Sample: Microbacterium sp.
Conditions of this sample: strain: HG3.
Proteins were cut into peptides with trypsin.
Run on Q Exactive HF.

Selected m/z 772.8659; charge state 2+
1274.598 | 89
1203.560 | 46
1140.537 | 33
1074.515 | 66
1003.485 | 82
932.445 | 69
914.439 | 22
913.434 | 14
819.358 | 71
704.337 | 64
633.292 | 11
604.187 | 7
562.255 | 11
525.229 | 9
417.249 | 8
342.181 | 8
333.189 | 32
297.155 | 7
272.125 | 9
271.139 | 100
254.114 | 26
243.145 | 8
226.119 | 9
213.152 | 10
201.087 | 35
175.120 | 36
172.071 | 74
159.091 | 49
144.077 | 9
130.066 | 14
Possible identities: {"NGVAEAAIDAANDASR": "high"}
Formula: C61H101N21O26 | Monoisotopic mass: 1543.7227 Da | Mass error: -3.5 ppm | Share of listed intensity explained: 85% | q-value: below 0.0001 | Residues whose order the peaks leave open: N1-G2, N12-D13, A14-S15
Annotation: a2 = 144.08 | b2 = 172.07 | y1 = 175.12 | int AE = 201.09 | a3 = 243.15 | b3-17 = 254.11 | b3 = 271.14 | int AEA = 272.13 | y3 = 333.19 | b4 = 342.18 | b6-17 = 525.23 | y5 = 562.26 | y6 = 633.29 | y7 = 704.34 | y8 = 819.36 | y9-18 = 914.44 | y9 = 932.45 | y10 = 1003.49 | y11 = 1074.52 | y12 = 1203.56 | y13 = 1274.60